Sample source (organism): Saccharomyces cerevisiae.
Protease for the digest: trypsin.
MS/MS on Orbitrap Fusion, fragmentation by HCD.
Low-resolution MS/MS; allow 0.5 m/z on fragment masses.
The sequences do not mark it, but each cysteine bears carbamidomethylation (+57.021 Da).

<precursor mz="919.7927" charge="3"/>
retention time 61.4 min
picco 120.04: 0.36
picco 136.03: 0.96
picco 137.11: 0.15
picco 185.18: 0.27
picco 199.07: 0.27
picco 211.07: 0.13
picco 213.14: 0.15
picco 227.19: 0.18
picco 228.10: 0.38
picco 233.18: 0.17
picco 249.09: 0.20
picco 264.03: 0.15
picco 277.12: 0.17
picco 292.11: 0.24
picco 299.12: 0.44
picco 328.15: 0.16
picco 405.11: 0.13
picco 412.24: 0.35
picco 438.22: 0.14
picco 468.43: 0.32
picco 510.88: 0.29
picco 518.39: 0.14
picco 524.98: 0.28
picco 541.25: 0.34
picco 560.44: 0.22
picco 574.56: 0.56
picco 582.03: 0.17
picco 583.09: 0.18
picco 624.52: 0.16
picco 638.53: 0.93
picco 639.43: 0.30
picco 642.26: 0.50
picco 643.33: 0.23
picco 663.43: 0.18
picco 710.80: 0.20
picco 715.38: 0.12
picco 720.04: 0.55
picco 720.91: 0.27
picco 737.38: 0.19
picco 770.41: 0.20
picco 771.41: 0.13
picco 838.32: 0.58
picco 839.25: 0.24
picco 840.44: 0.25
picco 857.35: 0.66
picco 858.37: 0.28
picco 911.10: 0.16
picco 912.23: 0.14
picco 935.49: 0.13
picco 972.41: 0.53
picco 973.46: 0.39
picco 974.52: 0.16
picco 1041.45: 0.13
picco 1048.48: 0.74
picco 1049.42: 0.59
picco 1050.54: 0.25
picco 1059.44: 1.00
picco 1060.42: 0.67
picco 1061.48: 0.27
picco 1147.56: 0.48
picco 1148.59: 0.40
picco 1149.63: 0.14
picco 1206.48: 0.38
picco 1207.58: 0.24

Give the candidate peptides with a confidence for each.
IIEEHDTPLVQYIFSDSQTEINR(+10.01) (very high, 99%)

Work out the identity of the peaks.
1059.44 → y9
136.03 → Imm-Y
638.53 → b11(2+)
1048.48 → b9
1060.42 → y9 iso1
857.35 → y7
1049.42 → b9 iso1
838.32 → b7
574.56 → b10(2+)
720.04 → b12(2+)
972.41 → y8
642.26 → y5
1147.56 → b10
299.12 → y2
1148.59 → b10 iso1
973.46 → y8 iso1
1206.48 → y10
120.04 → Imm-F
412.24 → y3
541.25 → y4
468.43 → b8(2+)
858.37 → y7 iso1
524.98 → b9(2+)
185.18 → y1
199.07 → a2
1207.58 → y10 iso1
839.25 → b7 iso1
643.33 → y5 iso1
770.41 → y6
710.80 → b12-18(2+)
737.38 → b6
227.19 → b2
328.15 → a3
935.49 → b8
1041.45 → y9-18
771.41 → y6 iso1